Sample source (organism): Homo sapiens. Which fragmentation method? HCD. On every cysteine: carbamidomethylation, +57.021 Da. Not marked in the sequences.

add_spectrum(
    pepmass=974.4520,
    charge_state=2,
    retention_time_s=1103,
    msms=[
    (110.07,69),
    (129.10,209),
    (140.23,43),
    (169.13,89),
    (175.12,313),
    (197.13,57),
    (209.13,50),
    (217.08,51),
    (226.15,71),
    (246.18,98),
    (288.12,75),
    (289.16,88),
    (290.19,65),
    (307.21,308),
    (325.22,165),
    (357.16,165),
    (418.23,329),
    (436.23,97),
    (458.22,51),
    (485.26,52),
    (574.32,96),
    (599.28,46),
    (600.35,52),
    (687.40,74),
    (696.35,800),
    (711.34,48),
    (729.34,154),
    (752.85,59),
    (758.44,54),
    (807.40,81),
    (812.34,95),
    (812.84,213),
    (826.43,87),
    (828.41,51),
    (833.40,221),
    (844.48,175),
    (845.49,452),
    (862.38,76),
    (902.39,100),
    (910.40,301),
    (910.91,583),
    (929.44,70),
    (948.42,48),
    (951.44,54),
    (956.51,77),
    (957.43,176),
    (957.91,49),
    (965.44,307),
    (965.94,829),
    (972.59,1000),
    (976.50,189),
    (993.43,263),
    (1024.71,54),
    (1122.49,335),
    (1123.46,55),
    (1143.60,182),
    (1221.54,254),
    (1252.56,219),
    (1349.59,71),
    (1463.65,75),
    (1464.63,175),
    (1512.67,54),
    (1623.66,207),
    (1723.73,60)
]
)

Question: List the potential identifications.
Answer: {"KPVCNQVECHPYFNR": "99%"}

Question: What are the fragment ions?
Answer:
mz,ion
110.07,H immonium
169.13,int. PV-28
175.12,y1
197.13,int. PV
209.13,b2-17
226.15,b2
289.16,y2
307.21,b3-18
325.22,b3
357.16,int. PVC
436.23,y3
485.26,b4
599.28,y4
696.35,y5
812.34,y12^2+
826.43,b7
833.40,y6
910.40,y14^2+
910.91,y14^2+ isotope
965.44,precursor-18^2+
965.94,precursor-17^2+
993.43,y7
1122.49,y8
1221.54,y9
1252.56,b10
1349.59,b11
1463.65,y11
1512.67,b12
1623.66,y12